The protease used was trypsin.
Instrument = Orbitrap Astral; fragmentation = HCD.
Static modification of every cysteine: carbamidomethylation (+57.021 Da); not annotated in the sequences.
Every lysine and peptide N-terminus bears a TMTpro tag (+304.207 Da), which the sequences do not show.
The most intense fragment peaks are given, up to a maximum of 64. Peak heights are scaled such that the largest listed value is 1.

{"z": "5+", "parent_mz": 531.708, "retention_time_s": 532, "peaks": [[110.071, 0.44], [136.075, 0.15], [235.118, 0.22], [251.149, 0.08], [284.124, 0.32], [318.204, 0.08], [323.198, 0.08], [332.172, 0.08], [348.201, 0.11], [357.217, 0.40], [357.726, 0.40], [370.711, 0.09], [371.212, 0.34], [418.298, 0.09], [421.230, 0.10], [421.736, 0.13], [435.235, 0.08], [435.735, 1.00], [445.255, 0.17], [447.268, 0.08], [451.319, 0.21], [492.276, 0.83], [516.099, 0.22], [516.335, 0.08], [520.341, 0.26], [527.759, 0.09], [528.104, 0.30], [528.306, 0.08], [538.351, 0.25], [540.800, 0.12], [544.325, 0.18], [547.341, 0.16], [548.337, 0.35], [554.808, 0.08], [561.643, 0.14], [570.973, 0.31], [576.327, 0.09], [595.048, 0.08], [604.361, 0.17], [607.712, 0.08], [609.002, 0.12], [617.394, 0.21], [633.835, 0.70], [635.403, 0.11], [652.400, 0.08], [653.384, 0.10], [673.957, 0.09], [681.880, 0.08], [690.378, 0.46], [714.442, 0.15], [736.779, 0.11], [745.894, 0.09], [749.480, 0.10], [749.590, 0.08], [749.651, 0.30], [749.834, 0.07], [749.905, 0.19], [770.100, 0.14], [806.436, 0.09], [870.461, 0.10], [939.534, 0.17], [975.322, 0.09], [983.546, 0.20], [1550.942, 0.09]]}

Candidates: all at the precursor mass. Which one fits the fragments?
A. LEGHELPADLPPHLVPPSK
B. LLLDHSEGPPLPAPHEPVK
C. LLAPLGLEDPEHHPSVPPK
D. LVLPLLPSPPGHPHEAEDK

Answer: A
b and y ions that find a matching peak: 17 for A, 2 for B, 3 for C and 4 for D.

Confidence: 99%
Peak annotations:
| m/z | ion |
|---|---|
| 110.071 | imm. H |
| 235.118 | internal PH |
| 251.149 | internal HL |
| 284.124 | internal PAD |
| 318.204 | y3++ |
| 332.172 | internal PPH |
| 348.201 | internal PHL |
| 357.726 | y4-H2O++ |
| 371.212 | b4++ |
| 418.298 | b1 |
| 435.735 | b5++ |
| 445.255 | internal LPPH |
| 447.268 | internal PHLV |
| 451.319 | y1 |
| 492.276 | b6++ |
| 520.341 | y2-H2O |
| 528.104 | prec-H2O^5 |
| 528.306 | prec-NH3^5 |
| 538.351 | y2 |
| 540.800 | b7++ |
| 544.325 | internal PPHLV |
| 547.341 | b2 |
| 570.973 | b13+++ |
| 576.327 | b8++ |
| 604.361 | b3 |
| 617.394 | y3-H2O |
| 633.835 | b9++ |
| 635.403 | y3 |
| 690.378 | b10++ |
| 714.442 | y4-H2O |
| 870.461 | b5 |
| 983.546 | b6 |